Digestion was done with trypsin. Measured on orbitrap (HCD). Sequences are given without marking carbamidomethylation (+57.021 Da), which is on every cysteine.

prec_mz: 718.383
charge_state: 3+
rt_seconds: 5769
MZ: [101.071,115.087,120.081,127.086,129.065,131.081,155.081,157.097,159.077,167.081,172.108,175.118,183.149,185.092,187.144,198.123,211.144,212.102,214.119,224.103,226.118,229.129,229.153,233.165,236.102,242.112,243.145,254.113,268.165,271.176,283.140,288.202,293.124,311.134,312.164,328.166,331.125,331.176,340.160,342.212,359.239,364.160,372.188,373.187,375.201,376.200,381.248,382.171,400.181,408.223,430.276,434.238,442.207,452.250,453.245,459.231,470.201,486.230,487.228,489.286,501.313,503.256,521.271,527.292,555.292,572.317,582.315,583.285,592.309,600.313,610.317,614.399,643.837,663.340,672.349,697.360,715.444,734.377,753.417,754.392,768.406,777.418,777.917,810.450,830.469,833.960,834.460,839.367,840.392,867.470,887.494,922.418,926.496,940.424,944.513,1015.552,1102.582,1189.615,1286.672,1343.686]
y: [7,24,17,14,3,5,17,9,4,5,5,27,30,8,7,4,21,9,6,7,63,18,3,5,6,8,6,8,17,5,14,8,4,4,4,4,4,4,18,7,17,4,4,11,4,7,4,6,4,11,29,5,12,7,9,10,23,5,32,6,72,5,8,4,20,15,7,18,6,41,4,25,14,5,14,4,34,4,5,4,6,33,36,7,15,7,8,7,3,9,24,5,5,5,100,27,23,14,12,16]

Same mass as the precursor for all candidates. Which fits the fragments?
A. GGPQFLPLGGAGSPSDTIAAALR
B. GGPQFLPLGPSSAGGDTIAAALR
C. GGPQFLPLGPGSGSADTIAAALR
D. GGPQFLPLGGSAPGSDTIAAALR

Answer: B
The matched b and y ions number 21 for A, 26 for B, 22 for C and 21 for D.

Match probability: 99%
Assignments:
imm. Q	101.07
imm. F	120.08
internal GP-CO	127.09
internal AG	129.07
internal SA-CO	131.08
internal GP	155.08
internal PS-CO	157.10
internal SA	159.08
internal PS-H2O	167.08
y1	175.12
internal LP-CO	183.15
internal PS	185.09
internal PQ-CO	198.12
internal LP	211.14
b3	212.10
internal AAA	214.12
internal GPS-H2O	224.10
internal PQ	226.12
internal GPS	242.11
internal PLG	268.17
y2-NH3	271.18
internal GPQ	283.14
y2	288.20
a4	312.16
internal GGDT	331.13
b4	340.16
y3-NH3	342.21
y3	359.24
internal PQF	373.19
internal LPLG	381.25
internal PSSAG	400.18
y4	430.28
internal PLGPS	452.25
a5	459.23
b5-NH3	470.20
b5	487.23
y5	501.31
a6	572.32
b6-NH3	583.29
b6	600.31
y6	614.40
y14++	643.84
y15-H2O++	663.34
y15++	672.35
b7	697.36
y7	715.44
y17-H2O++	768.41
y17++	777.42
y17++ isotope	777.92
b8	810.45
y8	830.47
y18++	833.96
y18++ isotope	834.46
b9	867.47
y9	887.49
y10-H2O	926.50
y10	944.51
y11	1015.55
y12	1102.58
y13	1189.62
y14	1286.67
y15	1343.69